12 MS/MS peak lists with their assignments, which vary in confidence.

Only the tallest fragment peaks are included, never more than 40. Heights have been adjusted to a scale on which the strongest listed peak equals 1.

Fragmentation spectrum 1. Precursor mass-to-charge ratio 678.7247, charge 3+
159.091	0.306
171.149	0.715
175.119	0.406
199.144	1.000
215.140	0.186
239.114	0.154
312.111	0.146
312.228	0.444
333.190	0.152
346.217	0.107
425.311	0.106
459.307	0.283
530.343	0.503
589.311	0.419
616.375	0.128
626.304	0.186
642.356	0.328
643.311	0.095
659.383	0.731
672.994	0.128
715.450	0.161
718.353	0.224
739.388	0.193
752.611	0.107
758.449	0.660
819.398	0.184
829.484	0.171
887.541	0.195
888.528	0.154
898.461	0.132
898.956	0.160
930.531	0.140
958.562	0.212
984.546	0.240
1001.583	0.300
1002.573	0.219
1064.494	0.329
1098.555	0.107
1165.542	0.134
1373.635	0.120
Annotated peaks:
- b2, 199.144
- y5, 659.383
- a2, 171.149
- y6, 758.449
- y4, 530.343
- b3, 312.228
- y1, 175.119
- y5-17, 642.356
- y9, 1001.583
- y3, 459.307
- y9-17, 984.546
- y9 iso1, 1002.573
- int(LT), 215.140
- y7, 829.484
- y8, 930.531
- y2, 346.217
- b4, 425.311
Candidate: VVILTGYSSIATAVEAIK[Carbamyl]R (prob. 90%)
Error: +0.1 ppm; From protein: Response regulator (DY940_17820, A0A077JQ99); Measured neutral mass: 2033.152 Da

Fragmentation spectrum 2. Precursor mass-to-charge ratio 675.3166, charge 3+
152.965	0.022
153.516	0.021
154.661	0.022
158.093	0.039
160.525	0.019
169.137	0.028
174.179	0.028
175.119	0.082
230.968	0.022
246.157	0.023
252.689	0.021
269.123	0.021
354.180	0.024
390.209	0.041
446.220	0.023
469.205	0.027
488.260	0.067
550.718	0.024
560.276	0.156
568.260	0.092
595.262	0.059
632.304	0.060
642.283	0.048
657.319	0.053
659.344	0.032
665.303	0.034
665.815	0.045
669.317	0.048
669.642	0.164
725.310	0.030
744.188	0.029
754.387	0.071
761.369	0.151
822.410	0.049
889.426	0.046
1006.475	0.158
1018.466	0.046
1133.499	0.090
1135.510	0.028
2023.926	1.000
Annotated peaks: nothing assigned
Candidate: unassigned
Measured neutral mass: 2022.928 Da

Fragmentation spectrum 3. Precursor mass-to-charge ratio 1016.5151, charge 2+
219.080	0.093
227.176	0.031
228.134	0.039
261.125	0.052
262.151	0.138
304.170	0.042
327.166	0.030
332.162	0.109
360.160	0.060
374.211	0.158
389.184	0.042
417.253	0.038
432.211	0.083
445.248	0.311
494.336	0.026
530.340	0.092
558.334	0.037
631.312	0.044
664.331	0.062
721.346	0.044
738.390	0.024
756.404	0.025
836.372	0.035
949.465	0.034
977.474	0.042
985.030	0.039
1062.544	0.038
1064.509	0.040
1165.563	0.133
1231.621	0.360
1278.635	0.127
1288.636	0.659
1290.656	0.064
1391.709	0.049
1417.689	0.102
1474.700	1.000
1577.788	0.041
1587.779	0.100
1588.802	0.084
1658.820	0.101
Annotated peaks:
- y13, 1474.700
- y11, 1288.636
- b4, 445.248
- b3, 374.211
- y2, 262.151
- int(LM[Oxidation]A), 332.162
- y12, 1417.689
- y15, 1658.820
- y14, 1587.779
- int(M[Oxidation]A), 219.080
- a5, 530.340
- y14 iso1, 1588.802
- y6, 664.331
- int(LM[Oxidation]), 261.125
- int(M[Oxidation]AIG), 389.184
- y9, 1062.544
- a4, 417.253
- b5, 558.334
- y7, 836.372
- y8, 949.465
- b2, 227.176
- b5-64, 494.336
Candidate: LLM[Oxidation]AIGEPELLD[Carbamidomethyl]TSVDSR (prob. 35%); LLM[Oxidation]AIGEPELLDTSVD[Carbamidomethyl]SR (prob. 35%)
The fragments leave the site open.
Measured neutral mass: 2031.016 Da

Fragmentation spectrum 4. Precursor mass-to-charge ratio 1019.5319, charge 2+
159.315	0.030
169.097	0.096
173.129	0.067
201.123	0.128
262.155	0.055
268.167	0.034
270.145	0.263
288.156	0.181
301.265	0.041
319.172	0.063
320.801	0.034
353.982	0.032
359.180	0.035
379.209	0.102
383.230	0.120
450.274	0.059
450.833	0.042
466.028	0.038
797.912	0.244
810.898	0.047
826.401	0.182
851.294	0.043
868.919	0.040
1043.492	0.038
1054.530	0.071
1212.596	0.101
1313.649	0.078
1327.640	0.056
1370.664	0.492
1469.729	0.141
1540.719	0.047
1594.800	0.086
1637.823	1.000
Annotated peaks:
- y17, 1637.823
- y14, 1370.664
- b3-18, 270.145
- y8, 826.401
- b3, 288.156
- y15, 1469.729
- b2, 201.123
- b4-18, 383.230
- y12, 1212.596
- int(PA), 169.097
- y13, 1313.649
- y10, 1054.530
- a2, 173.129
- y3, 319.172
- int(PAV), 268.167
Candidate: SISLPAVGTSAGK[Carbamyl]ASSYVSGR (prob. 90%)
Error: +0.1 ppm; Measured neutral mass: 2037.049 Da

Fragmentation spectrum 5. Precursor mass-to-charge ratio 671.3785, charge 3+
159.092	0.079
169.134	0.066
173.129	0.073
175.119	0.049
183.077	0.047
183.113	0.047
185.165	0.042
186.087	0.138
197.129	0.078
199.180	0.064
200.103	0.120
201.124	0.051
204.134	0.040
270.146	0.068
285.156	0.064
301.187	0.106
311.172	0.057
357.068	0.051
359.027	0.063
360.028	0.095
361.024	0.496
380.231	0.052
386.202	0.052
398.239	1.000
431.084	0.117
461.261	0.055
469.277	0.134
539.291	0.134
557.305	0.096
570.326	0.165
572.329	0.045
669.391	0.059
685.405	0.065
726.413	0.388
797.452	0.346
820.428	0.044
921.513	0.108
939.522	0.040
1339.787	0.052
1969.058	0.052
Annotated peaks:
- y4, 398.239
- y8, 726.413
- y9, 797.452
- y6, 570.326
- b2, 186.087
- b5-18, 539.291
- y5, 469.277
- b9-18, 921.513
- y3, 301.187
- b5, 557.305
- int(PV), 197.129
- int(VT-28), 173.129
- b5-18^2, 270.146
- int(PV-28), 169.134
- b3, 285.156
- y7, 669.391
- b9-18^2, 461.261
- b4, 386.202
- y4-18, 380.231
- int(VT), 201.124
- int(VT-18), 183.113
- y2, 204.134
- b9, 939.522
Candidate: ANVTK[Carbamyl]PVVSYIAGVTAPPGK (prob. 90%)
Error: +1.7 ppm; From protein: Succinate--CoA ligase [ADP-forming] subunit alpha (sucD, Q51567); Measured neutral mass: 2011.114 Da

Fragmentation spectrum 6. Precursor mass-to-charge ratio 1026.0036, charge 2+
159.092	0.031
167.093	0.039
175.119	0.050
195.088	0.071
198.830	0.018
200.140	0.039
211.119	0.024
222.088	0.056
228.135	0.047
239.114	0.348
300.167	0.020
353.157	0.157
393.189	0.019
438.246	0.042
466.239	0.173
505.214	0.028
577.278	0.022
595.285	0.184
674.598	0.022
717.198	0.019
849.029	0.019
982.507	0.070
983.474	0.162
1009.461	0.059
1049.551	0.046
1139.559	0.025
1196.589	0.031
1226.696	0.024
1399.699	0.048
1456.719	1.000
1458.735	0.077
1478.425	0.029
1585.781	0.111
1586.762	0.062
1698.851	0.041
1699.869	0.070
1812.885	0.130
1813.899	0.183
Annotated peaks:
- y11, 1456.719
- b2, 239.114
- b5, 595.285
- y14 iso1, 1813.899
- b4, 466.239
- b3, 353.157
- y14, 1812.885
- y12, 1585.781
- y13 iso1, 1699.869
- y12 iso1, 1586.762
- y1, 175.119
- int(NL), 228.135
- y8, 1049.551
- a4, 438.246
- y13, 1698.851
- int(NL-28), 200.140
- y9, 1196.589
- a2, 211.119
- b5-18, 577.278
Candidate: THNLEPYFE[Carbamidomethyl]SFINNLR (prob. 35%)
Measured neutral mass: 2049.993 Da

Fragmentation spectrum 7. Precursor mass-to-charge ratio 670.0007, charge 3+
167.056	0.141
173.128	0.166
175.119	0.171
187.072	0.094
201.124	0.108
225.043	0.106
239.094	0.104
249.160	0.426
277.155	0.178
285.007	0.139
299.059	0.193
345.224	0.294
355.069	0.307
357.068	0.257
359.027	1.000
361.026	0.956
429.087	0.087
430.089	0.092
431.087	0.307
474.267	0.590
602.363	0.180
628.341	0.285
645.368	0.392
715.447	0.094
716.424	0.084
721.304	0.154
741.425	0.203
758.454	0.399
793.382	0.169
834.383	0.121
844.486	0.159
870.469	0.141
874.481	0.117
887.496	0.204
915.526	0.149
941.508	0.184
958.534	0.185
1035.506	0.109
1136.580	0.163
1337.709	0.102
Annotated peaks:
- y4, 474.267
- a2, 249.160
- y6, 758.454
- y5, 645.368
- y3, 345.224
- y5-17, 628.341
- y7, 887.496
- y6-17, 741.425
- y8, 958.534
- y8-17, 941.508
- b2, 277.155
- y1, 175.119
- y14-17^2, 793.382
- int(LS-28), 173.128
- b6, 721.304
- y7-17, 870.469
- b7, 834.383
- int(LS), 201.124
- int(EG), 187.072
Candidate: YLEEGELSEAEIK[Carbamyl]EGLR (prob. 90%)
Error: +0.3 ppm; From protein: Elongation factor G 1 (fusA, Q9HWD2); Measured neutral mass: 2006.980 Da

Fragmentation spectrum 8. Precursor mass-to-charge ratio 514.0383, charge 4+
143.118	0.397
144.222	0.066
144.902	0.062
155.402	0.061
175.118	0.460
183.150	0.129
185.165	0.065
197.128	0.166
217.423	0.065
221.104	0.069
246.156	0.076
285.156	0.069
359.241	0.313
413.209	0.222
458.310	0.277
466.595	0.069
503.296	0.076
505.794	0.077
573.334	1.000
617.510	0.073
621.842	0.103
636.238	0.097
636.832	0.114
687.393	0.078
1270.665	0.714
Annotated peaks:
- y5, 573.334
- b11, 1270.665
- y1, 175.118
- a1, 143.118
- y3, 359.241
- y4, 458.310
- b3, 413.209
- y2, 246.156
- b2, 285.156
Candidate: [Carbamidomethyl]-LNQILAHHTGQPLDVIAR (prob. 40%)
Measured neutral mass: 2052.124 Da

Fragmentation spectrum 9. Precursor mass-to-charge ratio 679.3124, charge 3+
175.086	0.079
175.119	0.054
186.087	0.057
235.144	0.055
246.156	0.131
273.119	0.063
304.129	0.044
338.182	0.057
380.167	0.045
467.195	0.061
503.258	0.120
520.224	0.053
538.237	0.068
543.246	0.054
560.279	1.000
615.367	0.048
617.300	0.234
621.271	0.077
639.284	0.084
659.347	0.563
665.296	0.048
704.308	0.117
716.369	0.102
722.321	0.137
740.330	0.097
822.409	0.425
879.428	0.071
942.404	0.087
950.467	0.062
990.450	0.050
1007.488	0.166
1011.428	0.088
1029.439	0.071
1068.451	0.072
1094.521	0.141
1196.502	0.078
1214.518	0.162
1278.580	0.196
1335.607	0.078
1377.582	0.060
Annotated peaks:
- b9-17, 1029.439
- y1, 175.119
- y9, 990.450
Candidate: [Carbamyl]-LEDGSQLEMNTDSALDVR (prob. 30%); NDSSFSGGTGMRNKFTSSR (prob. 20%)
More than one sequence is compatible with the scan.
Measured neutral mass: 2034.915 Da

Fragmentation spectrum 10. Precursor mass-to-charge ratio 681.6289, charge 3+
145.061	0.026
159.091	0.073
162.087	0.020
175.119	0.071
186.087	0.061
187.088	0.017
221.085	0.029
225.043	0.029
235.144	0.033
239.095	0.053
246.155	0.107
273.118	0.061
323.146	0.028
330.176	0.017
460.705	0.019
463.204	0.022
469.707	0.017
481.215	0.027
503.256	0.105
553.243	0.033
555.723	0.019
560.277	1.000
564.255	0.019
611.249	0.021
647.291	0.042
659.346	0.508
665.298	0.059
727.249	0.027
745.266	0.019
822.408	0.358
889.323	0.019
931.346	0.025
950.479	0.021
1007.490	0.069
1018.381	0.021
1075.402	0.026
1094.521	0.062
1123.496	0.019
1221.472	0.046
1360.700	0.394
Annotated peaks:
- y6, 560.277
- y7, 659.346
- y8, 822.408
- y2, 246.155
- y5, 503.256
- immonium W, 159.091
- y1, 175.119
- y10, 1007.490
- y11, 1094.521
- b2, 186.087
- int(SGQ), 273.118
- b7-98, 665.298
- b11, 1221.472
- b3, 323.146
- b5, 481.215
- int(SG), 145.061
- b10-18, 1075.402
- b8-18, 931.346
- b5-18, 463.204
- b9-18, 1018.381
- b6-98, 564.255
- b7-18, 745.266
- b11-98, 1123.496
- b2 iso1, 187.088
- y7^2, 330.176
- b9-98^2, 469.707
Candidate: NAHSAT[Phospho]TWSGQYVGGAEAR (prob. 55%); NAHS[Phospho]ATTWSGQYVGGAEAR (prob. 30%); NAHSATT[Phospho]WSGQYVGGAEAR (prob. 15%)
The fragments leave the site open.
From protein: Streptavidin (P22629); Measured neutral mass: 2041.865 Da

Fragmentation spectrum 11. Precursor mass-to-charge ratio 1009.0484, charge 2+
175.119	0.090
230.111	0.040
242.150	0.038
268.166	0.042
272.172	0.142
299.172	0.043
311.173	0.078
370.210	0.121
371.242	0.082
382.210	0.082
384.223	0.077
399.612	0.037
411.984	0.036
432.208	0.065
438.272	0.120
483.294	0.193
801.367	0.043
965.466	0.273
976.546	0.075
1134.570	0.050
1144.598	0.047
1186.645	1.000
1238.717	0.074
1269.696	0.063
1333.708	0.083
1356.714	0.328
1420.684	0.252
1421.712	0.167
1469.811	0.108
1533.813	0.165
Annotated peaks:
- y10, 1186.645
- y12-64, 1356.714
- b6, 483.294
- y13, 1533.813
- y2, 272.172
- b5, 370.210
- y13-64, 1469.811
- y1, 175.119
- y11, 1333.708
- y3, 371.242
- parent-64^2, 976.546
- y11-64, 1269.696
- b4, 299.172
- b3, 242.150
Candidate: AAVGALISM[Oxidation]PEYVDVIVPR picked at isotope +1 (prob. 99%)
From protein: Gamma-glutamyl phosphate reductase (proA, Q9HX20); Measured neutral mass: 2016.082 Da (M+1 peak)

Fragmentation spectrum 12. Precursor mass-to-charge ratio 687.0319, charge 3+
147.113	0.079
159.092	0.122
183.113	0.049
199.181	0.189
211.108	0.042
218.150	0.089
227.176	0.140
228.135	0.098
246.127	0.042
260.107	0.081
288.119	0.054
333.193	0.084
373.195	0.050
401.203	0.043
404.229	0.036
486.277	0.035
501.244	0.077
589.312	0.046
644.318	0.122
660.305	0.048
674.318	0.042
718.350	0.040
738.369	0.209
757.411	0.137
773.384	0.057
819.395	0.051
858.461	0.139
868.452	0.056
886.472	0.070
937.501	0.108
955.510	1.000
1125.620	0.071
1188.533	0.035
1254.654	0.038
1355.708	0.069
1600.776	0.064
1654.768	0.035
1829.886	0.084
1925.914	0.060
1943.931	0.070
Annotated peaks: nothing assigned
Candidate: no peptide assigned
Measured neutral mass: 2058.074 Da

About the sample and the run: Organism: Pseudomonas aeruginosa BWHPSA046. Digestion protease: trypsin. Spectrometer: Q Exactive Plus. Fragment peaks have been charge-reduced to 1+ wherever their charge could be determined.